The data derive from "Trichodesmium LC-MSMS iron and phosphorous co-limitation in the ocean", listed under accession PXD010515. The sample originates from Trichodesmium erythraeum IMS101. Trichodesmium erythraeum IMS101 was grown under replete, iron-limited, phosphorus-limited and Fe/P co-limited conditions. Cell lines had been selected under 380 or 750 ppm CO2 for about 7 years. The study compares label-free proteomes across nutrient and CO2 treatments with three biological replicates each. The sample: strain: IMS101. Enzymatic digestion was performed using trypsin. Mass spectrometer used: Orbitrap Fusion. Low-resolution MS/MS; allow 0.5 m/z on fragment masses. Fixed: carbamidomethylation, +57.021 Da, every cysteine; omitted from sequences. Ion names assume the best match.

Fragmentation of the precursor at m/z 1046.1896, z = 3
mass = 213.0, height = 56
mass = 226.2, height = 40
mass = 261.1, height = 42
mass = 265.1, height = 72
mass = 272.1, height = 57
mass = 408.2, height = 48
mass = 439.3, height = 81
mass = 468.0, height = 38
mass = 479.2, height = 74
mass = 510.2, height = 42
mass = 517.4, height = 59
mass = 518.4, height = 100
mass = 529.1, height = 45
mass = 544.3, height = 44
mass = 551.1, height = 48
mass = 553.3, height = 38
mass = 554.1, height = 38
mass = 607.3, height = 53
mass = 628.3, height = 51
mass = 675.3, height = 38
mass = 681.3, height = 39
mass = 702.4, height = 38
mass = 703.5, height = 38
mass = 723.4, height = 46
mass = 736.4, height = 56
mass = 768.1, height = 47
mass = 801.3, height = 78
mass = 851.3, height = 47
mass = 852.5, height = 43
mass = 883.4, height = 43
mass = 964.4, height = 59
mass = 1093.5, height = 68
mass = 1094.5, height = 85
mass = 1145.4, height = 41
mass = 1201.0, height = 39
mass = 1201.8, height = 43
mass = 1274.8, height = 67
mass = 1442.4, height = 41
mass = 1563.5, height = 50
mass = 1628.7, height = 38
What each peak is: 261.1 [y2 +NK], 408.2 [y3 +F], 479.2 [y4 +A], 607.3 [y5 +Q], 851.3 [y7 +IM], 964.4 [y8 +I], 1093.5 [y9 +E], 723.4 [b14-H2O++]
ID: EGMTGVASLYEPDIPSSPLVEIIMQAFNK, probability 90%
Modifications: none; Intensity explained: 21%; Bonds covered: 7 of 28; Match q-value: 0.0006; Organism: Trichodesmium erythraeum; Measured neutral mass: 3135.547 Da; Residues the ladder does not order: E1-V20, I23-M24, N28-K29